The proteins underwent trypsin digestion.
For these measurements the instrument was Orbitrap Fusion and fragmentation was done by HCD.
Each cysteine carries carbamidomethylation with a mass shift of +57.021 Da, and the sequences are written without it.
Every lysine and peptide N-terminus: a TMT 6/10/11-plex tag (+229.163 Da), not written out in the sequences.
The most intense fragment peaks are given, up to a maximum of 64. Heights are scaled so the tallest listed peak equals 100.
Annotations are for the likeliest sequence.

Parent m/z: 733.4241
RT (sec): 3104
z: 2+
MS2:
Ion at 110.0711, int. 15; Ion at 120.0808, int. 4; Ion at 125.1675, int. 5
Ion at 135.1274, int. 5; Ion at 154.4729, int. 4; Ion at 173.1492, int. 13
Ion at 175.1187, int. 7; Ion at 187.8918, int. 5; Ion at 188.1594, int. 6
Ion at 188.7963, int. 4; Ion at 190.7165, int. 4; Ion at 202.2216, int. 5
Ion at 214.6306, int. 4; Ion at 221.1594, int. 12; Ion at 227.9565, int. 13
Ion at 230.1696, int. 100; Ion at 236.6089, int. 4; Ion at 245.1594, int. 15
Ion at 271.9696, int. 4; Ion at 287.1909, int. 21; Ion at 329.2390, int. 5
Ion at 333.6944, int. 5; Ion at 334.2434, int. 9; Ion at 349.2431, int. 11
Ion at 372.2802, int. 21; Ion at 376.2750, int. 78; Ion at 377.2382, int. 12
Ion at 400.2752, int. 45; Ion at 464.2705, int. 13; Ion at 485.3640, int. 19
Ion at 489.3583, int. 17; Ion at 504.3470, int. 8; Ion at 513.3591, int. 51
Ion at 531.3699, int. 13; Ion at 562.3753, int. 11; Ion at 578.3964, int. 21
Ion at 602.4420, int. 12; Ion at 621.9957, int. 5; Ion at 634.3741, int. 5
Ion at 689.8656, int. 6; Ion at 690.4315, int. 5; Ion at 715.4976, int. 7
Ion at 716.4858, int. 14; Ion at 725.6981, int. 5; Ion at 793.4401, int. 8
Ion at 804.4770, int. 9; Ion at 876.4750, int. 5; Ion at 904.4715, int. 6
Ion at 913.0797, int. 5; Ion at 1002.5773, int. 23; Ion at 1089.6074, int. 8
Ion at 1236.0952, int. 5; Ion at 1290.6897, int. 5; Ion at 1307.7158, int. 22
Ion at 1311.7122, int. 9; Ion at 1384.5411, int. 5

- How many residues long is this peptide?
  Residue count: 9.

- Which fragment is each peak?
  y1 (376.2750) | y3 (562.3753) | y4 (690.4315) | y5 (804.4770) | y7 (1002.5773) | y8 (1089.6074) | b1 (377.2382) | b2 (464.2705) | b6 (904.4715) | a1 (349.2431) | a6 (876.4750) | immonium F (120.0808) | tag ion (230.1696)

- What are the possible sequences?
  FSPTNQSVK, firm

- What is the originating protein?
  PAN2-PAN3 deadenylation complex catalytic subunit PAN2 (PAN2, A1Z7K9), residues 744 to 752.

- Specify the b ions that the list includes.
  b1, b2 and b6.